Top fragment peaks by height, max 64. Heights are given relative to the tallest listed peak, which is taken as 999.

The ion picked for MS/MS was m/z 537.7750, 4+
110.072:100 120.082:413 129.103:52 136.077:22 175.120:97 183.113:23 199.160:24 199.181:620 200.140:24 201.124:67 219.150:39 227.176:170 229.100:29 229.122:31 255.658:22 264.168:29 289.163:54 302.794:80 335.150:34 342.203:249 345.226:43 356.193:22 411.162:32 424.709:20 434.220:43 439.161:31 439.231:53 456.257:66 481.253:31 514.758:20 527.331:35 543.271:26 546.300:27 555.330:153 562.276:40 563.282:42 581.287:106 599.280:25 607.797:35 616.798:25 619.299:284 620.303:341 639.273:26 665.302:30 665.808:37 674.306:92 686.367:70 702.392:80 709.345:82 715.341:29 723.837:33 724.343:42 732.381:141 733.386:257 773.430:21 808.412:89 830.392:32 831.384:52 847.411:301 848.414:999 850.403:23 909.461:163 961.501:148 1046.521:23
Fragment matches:
175.120 → y1
335.150 → y2
434.220 → y3
581.287 → y4
709.345 → y5
808.412 → y6
909.461 → y7
1046.521 → y8
616.798 → y10²⁺
674.306 → y11²⁺
723.837 → y12²⁺
200.140 → b2
456.257 → b4
555.330 → b5
702.392 → b6
620.303 → b11²⁺
607.797 → y10-H2O²⁺
665.302 → y11-H2O²⁺
665.808 → y11-NH3²⁺
715.341 → y12-NH3²⁺
183.113 → b2-NH3
439.231 → b4-NH3
514.758 → b9-NH3²⁺
543.271 → b10-NH3²⁺
527.331 → a5
356.193 → internal QQV
439.161 → internal DEGH
110.072 → H immonium
120.082 → F immonium
724.343 → y12²⁺ isotope
Ranked matches: {"KAQQVFVDEGHTVQFVC[+57.0215]R": "very high"}
Mods: carbamidomethylation on C17
Calculated monoisotopic mass: 2147.0582 Da
Error: +5.9 ppm
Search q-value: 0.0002
Observed mass: 2147.071 Da
Residues the ladder does not order: K1-A2, E9-G10

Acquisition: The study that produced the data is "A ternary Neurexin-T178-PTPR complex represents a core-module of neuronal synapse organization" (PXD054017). The study covers Mus musculus and Rattus norvegicus. The digest was prepared with trypsin. Ion dissociation was performed by HCD.